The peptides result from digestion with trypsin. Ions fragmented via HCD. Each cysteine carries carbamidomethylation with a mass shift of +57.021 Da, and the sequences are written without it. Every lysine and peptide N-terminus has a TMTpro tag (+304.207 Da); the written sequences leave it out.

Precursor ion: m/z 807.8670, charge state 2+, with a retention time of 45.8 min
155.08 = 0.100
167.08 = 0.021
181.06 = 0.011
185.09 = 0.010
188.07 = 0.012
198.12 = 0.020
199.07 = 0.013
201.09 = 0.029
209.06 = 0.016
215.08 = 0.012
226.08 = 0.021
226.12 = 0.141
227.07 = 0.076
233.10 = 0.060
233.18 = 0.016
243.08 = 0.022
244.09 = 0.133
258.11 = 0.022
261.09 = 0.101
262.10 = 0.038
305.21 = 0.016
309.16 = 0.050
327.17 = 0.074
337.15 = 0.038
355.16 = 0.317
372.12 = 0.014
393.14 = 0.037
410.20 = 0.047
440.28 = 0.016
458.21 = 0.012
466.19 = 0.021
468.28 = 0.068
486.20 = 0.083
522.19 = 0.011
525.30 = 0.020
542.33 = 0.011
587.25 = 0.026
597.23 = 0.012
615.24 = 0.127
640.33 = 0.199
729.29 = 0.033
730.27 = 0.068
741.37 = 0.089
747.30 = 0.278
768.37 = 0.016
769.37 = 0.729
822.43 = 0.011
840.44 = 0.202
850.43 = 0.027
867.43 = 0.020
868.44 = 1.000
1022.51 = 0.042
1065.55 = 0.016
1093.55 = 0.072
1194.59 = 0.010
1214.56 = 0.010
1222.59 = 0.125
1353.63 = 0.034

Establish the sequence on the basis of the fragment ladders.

The precursor's neutral mass is 1613.719 Da, given m/z 807.8670 and charge 2+.

Beginning at water plus a proton (19.018), read the y ions from the C-terminus:
y2 262.10: +243.08 = a gap, perhaps D + Q, or E + N, or G + W
y3 393.14: +131.04 = M
y4 522.19: +129.05 = E
y(n) 747.30: +225.11 = a gap, perhaps P + Q
Subtracting the last y ion from MH+: 867.43 = a gap (residues unknown)

The b ions, taken from the N-terminus, build up from a proton (1.007):
b1 468.28: +467.27 = Y with the terminal +304.21
b2 525.30: +57.02 = G
b3 640.33: +115.03 = D
b4 769.37: +129.04 = E
b5 868.44: +99.07 = V
b7 1022.51: +154.07 = a gap, perhaps G + P
b8 1093.55: +71.04 = A
b9 1222.59: +129.04 = E
b10 1353.63: +131.04 = M
Interval from the last b ion to the full peptide (MH+ less H2O): 243.09 = a gap, perhaps D + Q, or E + N, or G + W

What the steps support is YGDEV[154.07 Da]AEM[243.08 Da]; they leave the rest open.

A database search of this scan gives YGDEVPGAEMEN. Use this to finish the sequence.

PG accounts for the 154.07 gap (calc. 154.074).
EN accounts for the 243.08 gap (calc. 243.086).
The whole peptide comes to 1613.720 Da, against 1613.719 measured.

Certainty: near certain
Interpreted peaks: {"y2": 262.10, "y3": 393.14, "y4": 522.19, "y7": 747.30, "b1": 468.28, "b2": 525.30, "b3": 640.33, "b4": 769.37, "b5": 868.44, "b7": 1022.51, "b8": 1093.55, "b9": 1222.59, "b10": 1353.63, "y2-H2O": 244.09, "y7-H2O": 729.29, "y7-NH3": 730.27, "b5-H2O": 850.43, "a1": 440.28, "a4": 741.37, "a5": 840.44, "a8": 1065.55, "a9": 1194.59, "int. PG": 155.08, "int. AE": 201.09, "int. PGA": 226.12, "int. EM-CO": 233.10, "int. EM-H2O": 243.08, "int. GAE": 258.11, "int. EM": 261.09, "int. PGAE": 355.16, "int. PGAEM": 486.20, "int. PGAEME": 615.24, "cleaved tag": 305.21}